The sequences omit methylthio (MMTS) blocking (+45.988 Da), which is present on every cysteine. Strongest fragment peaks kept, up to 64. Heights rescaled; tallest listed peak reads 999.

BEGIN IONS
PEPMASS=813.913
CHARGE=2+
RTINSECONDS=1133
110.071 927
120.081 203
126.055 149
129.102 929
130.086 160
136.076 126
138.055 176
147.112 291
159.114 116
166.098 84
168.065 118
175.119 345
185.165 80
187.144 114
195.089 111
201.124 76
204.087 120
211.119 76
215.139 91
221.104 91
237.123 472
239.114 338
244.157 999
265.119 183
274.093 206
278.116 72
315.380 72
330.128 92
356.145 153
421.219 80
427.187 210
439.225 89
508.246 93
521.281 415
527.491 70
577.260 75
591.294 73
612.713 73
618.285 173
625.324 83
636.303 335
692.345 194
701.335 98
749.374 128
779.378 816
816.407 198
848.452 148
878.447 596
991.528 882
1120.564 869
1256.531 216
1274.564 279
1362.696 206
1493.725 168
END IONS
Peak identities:
  175.12 y1
  521.28 y4
  692.35 y6
  779.38 y7
  878.45 y8
  991.53 y9
  1120.56 y10
  1362.70 y12
  265.12 b2
  636.30 b5
  749.37 b6
  848.45 b7
  618.29 b5-H2O
  237.12 a2
  120.08 immonium F
  136.08 immonium Y
Peptide call: TYNKELVSGNQFAR (prob. 99%)
Elemental formula: C71H111N21O23 | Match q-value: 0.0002 | Precursor neutral mass: 1625.811 Da | Residues whose order the peaks leave open: T1-Y2, N3-K4, G9-N10, Q11-A13

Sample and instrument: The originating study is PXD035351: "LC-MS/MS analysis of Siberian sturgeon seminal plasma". In terms of species, the sample is from Acipenser baerii. Sample conditions: material: seminal plasma; treatment: LH-RH injection. The proteins underwent trypsin digestion. Spectrometer: Orbitrap Exploris 480.